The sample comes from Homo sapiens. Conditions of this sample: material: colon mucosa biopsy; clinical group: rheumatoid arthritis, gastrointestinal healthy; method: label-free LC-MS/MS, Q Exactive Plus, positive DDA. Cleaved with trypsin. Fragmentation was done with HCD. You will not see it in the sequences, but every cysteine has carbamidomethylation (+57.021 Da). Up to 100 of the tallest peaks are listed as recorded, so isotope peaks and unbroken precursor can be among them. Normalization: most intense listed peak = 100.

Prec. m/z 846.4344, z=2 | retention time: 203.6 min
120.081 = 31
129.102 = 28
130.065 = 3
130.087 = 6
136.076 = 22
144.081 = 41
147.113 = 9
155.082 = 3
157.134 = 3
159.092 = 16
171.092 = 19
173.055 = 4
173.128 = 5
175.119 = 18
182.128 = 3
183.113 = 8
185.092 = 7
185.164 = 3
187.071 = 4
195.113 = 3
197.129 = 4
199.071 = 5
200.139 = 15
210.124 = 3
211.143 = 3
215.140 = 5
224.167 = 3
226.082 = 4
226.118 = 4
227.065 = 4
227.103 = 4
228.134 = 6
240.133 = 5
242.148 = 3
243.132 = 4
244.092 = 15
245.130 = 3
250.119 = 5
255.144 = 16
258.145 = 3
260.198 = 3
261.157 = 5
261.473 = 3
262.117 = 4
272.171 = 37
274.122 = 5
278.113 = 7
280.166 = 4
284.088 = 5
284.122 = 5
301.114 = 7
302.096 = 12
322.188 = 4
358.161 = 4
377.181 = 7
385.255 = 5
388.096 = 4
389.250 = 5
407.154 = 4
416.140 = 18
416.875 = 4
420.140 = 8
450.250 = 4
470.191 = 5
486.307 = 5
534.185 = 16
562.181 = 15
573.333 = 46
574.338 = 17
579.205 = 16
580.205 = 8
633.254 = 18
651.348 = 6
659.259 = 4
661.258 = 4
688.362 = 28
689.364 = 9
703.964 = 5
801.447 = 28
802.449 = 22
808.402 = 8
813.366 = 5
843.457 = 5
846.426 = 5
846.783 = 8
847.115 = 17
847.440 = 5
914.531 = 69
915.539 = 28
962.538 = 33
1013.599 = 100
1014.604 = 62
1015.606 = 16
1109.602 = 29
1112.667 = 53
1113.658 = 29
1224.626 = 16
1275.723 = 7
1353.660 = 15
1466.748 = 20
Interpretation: DGENYVVLLDSTLPR selected as M+1 (confidence 0.90)
PTMs: none | Formula: C74H119N19O26 | Calculated monoisotopic mass: 1689.8574 Da | Explained intensity: 56% | Bond coverage: 13 of 14
Marked peaks: 136.08 Y immonium; 173.06 b2; 175.12 y1; 187.07 int GE; 197.13 int TL-H2O; 211.14 int LP; 215.14 int TL; 226.08 int EN-H2O; 244.09 int EN; 250.12 int NY-CO; 255.14 y2-NH3; 272.17 y2; 278.11 int NY; 284.09 b3-H2O; 301.11 int GEN; 302.10 b3; 377.18 int NYV; 385.26 y3; 407.15 int ENY; 416.14 b4; 486.31 y4; 562.18 b5-NH3; 573.33 y5; 574.34 y5 M+1; 579.21 b5; 580.21 b5 M+1; 688.36 y6; 689.36 y6 M+1; 801.45 y7; 802.45 y7 M+1; 914.53 y8; 915.54 y8 M+1; 1013.60 y9; 1014.60 y9 M+1; 1015.61 y9 M+2; 1112.67 y10; 1275.72 y11